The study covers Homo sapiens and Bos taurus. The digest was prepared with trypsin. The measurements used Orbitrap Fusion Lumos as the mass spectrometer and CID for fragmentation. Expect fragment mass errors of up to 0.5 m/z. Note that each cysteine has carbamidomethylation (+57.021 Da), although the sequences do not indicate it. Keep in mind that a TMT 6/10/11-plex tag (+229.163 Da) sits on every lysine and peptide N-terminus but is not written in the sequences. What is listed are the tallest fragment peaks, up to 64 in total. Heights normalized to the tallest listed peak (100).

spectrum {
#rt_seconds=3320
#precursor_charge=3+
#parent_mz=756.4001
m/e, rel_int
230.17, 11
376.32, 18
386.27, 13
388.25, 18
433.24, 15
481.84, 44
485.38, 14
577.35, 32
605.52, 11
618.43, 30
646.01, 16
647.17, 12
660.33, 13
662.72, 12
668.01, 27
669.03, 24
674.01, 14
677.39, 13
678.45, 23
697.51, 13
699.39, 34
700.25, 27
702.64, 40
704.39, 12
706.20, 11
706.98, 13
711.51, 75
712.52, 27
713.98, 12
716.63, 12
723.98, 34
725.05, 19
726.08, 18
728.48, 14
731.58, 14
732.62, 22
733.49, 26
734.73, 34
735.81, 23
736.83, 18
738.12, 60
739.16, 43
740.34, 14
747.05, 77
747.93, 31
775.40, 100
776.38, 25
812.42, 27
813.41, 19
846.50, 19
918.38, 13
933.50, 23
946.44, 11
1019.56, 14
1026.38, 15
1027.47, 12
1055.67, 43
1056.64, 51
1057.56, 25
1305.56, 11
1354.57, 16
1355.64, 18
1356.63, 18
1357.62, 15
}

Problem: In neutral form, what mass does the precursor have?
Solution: Using (m/z − 1.00728) × 3, the mass is 2266.178 Da.

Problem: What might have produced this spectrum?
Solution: GGYRPSDLCVSAPTGSGK, 99%

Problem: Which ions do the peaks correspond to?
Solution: 376.32 -> y1 +K, 433.24 -> y2 +G, 577.35 -> y4 +GS, 678.45 -> y5 +T, 775.40 -> y6 +P, 388.25 -> y6 2+, 846.50 -> y7 +A, 933.50 -> y8 +S, 1305.56 -> y11 +LCV, 481.84 -> b7 2+, 618.43 -> b9 2+ +LC, 668.01 -> b10 2+ +V, 747.05 -> b12 2+ +SA, 918.38 -> b16 2+, 946.44 -> b17 2+ +G, 660.33 -> y5-H2O, 738.12 -> b12-H2O 2+, 776.38 -> y6 isotope

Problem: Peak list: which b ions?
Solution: b7, b9, b10, b12, b16 and b17.

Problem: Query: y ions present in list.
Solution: y1, y2, y4, y5, y6, y7, y8 and y11.

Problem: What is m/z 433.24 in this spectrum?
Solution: Ion y2 is the peak at m/z 433.24: the last 2 residues (GK), charge 1+.